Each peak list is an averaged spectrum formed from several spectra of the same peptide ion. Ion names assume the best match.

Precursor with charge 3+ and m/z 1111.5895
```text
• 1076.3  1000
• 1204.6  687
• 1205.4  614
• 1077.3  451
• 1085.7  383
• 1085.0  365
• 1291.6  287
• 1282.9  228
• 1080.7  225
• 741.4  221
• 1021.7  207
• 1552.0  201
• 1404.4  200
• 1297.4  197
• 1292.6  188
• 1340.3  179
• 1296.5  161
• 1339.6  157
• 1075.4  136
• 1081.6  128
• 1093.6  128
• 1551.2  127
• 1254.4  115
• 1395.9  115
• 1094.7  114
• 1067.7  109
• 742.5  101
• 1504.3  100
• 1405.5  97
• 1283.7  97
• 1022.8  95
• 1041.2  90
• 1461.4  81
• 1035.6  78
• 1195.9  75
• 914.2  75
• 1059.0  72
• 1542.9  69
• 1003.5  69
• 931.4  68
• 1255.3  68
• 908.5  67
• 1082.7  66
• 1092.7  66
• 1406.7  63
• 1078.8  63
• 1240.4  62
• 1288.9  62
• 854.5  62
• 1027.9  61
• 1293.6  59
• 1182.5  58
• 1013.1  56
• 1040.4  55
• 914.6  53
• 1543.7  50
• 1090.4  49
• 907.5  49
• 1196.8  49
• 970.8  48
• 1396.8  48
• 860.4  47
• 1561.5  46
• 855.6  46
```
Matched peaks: y(7) 741.4 | y(7) iso1 742.5 | y(8) 854.5 | b(9)-H2O 907.5 | b(9)-NH3 908.5 | y(16)++ 914.2 | b(18)++ 1021.7 | y(28)+++ 1041.2 | y(19)++ 1076.3 | y(10) 1080.7 | y(10) iso1 1081.6 | b(10)-H2O 1093.6 | b(11) 1182.5 | y(21)++ 1204.6 | b(22)++ 1240.4 | y(22)++ 1254.4 | y(23)++ 1282.9 | y(12) 1291.6 | y(12) iso1 1292.6 | b(23)++ 1296.5 | y(24)++ 1339.6 | y(25)++ 1404.4 | y(27)++ 1504.3 | b(28)++ 1551.2
Best candidate: VLLSLENGVWAPNLHFHNPNPEIPALLDGR, firm
Modifications: none | Residues whose order the peaks leave open: V1-L2, S4-L5, W10-A11, P12-L14, H15-N18, P19-N20, P21-E22, P24-D28, G29-R30

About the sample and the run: The sample was obtained from Rattus norvegicus. Fragmentation method: CID. Expect fragment mass errors of up to 0.5 m/z.